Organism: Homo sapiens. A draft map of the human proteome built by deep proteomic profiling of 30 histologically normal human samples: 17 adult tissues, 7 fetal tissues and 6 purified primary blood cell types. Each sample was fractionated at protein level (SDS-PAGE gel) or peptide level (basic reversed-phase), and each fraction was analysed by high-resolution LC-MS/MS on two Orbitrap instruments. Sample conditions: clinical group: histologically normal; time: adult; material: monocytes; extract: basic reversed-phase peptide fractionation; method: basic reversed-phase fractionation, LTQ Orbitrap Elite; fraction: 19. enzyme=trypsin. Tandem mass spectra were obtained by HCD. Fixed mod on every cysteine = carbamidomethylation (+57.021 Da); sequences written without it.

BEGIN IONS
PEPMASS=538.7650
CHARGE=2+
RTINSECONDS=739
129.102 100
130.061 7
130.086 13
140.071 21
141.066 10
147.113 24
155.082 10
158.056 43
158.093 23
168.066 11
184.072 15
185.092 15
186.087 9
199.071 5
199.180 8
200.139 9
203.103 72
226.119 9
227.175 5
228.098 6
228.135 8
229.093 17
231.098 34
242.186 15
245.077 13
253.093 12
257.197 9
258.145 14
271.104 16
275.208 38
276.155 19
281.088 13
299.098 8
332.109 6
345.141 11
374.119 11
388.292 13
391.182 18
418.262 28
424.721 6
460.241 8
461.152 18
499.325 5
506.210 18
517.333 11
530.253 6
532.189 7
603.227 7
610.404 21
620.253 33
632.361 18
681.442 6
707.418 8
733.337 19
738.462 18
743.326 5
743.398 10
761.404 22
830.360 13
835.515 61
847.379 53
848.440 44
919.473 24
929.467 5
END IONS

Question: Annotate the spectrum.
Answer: 147.113 -> y1+ +K, 275.208 -> y2+ +K, 388.292 -> y3+ +I, 517.333 -> y4+ +E, 632.361 -> y5+ +D, 761.404 -> y6+ +E, 848.440 -> y7+ +S, 424.721 -> y7++, 919.473 -> y8+ +A, 460.241 -> y8++, 158.056 -> b1+ +[+43.0058]-N, 229.093 -> b2+ +A, 129.102 -> y1-H2O+, 130.086 -> y1-NH3+, 257.197 -> y2-H2O+, 499.325 -> y4-H2O+, 743.398 -> y6-H2O+, 299.098 -> b3-NH3+, 130.061 -> a1+, 530.253 -> precursor-NH3++, 332.109 -> internal-SED, 374.119 -> internal-EDE, 461.152 -> internal-SEDE

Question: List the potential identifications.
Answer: [+43.0058]-NASEDEIKK, 99%

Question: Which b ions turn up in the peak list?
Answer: b1 and b2.

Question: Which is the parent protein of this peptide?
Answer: DnaJ homolog subfamily C member 7 (DNAJC7, Q99615), residues 391 to 399.